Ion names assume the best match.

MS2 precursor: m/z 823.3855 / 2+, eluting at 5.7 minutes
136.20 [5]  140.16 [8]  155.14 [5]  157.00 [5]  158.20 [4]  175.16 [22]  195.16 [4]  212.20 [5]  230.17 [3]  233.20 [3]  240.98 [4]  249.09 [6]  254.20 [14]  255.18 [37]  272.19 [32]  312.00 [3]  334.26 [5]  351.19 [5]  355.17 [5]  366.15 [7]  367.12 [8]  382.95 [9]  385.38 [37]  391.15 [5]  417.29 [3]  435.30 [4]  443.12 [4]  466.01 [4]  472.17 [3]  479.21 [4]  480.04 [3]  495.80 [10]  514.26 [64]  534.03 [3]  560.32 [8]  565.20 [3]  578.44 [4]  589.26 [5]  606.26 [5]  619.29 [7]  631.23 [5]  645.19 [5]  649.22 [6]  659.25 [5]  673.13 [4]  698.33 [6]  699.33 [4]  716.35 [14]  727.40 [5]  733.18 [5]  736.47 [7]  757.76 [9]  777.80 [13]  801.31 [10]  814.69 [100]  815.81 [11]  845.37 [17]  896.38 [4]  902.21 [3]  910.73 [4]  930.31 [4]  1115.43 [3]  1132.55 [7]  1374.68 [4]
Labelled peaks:
m/z 175.16: y1+ +R
m/z 272.19: y2+ +P
m/z 385.38: y3+ +I
m/z 514.26: y4+ +E
m/z 716.35: y6+ +SD
m/z 845.37: y7+ +E
m/z 560.32: b4+
m/z 801.31: b6+ +LQ
m/z 930.31: b7+ +E
m/z 1132.55: b9+ +SD
m/z 1374.68: b11+ +EI
m/z 255.18: y2-NH3+
m/z 698.33: y6-H2O+
m/z 382.95: b3-NH3+
m/z 1115.43: b9-NH3+
m/z 645.19: a5+
m/z 254.20: b2-NH3+ or y2-H2O+
m/z 814.69: p-H2O++
Ranked matches:
- NREC[Carbamidomethyl]LQESDEIPR (confident, 99%)
Precursor mass error: +2.3 ppm
Measured neutral mass: 1644.756 Da

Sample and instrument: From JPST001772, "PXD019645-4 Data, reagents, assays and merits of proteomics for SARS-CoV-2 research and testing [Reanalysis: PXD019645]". The protein sample was treated with trypsin for digestion. Acquired on Orbitrap Fusion Lumos. Fragment masses are of low resolution, good to about 0.5 m/z.